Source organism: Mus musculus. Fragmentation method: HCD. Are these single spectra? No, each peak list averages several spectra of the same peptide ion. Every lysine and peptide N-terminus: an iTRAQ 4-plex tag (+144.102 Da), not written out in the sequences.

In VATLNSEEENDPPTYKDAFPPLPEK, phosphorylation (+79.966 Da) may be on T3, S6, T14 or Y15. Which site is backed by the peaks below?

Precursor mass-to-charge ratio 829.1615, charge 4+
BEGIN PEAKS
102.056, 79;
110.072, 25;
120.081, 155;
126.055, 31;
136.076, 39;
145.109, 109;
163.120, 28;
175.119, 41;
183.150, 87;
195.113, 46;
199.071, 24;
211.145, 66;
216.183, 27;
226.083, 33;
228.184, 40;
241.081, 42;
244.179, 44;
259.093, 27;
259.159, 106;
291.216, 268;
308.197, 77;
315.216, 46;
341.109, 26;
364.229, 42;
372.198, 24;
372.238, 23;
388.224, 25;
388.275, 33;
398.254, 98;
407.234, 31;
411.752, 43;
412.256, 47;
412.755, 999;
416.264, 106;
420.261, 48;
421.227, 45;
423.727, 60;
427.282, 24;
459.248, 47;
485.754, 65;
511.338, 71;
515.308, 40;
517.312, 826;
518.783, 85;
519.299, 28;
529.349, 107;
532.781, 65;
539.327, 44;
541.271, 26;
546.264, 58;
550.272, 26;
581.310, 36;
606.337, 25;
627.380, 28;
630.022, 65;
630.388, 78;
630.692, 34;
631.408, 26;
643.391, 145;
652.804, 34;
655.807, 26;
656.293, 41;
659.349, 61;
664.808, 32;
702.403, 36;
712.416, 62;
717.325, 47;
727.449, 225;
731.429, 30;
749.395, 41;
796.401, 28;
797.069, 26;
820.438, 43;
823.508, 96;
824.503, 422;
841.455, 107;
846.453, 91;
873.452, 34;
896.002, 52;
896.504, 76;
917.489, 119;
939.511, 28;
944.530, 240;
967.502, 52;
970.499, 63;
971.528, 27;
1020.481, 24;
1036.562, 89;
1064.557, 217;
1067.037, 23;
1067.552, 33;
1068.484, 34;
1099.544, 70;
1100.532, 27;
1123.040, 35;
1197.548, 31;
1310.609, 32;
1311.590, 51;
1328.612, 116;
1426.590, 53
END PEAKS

The signal assigned to b_3 at 416.264, b_4 at 529.349 and b_5 at 643.391 is compatible with S6 and not with T3. S6, not T14, is consistent with y_14³⁺ at 630.022, y_13²⁺ at 896.002 and y_14²⁺ at 944.530. Placement on S6 fits y_14³⁺ at 630.022, y_13²⁺ at 896.002 and y_14²⁺ at 944.530; placement on Y15 does not. Site assignment: S6 (VATLNS[+79.9663]EEENDPPTYKDAFPPLPEK).

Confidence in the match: 99%
Ion assignments: 102.056 imm(E), 120.081 imm(F), 136.076 imm(Y), 145.109 intact tag, 183.150 PL-CO internal, 195.113 PP internal, 211.145 PL internal, 216.183 a_1, 241.081 EE-H2O internal, 244.179 b_1, 259.093 EE internal, 259.159 y_3²⁺, 291.216 y_1, 308.197 PPL internal, 315.216 b_2, 364.229 y_5²⁺, 398.254 b_3-H2O, 412.755 y_6²⁺, 416.264 b_3, 420.261 y_2, 511.338 b_4-H2O, 517.312 y_3, 529.349 b_4, 606.337 KDAF internal, 630.022 y_14³⁺, 643.391 b_5, 712.416 b_6-H3PO4, 727.449 y_5, 731.429 PPTYK internal, 749.395 y_17³⁺, 820.438 PTYKDA internal, 824.503 y_6, 841.455 b_7-H3PO4, 846.453 PPTYKD internal, 896.002 y_13²⁺, 896.504 y_13²⁺ isotope, 944.530 y_14²⁺, 970.499 b_8-H3PO4, 1068.484 b_8, 1099.544 b_9-H3PO4, 1100.532 b_9-H3PO4 isotope, 1328.612 b_11-H3PO4, 1426.590 b_11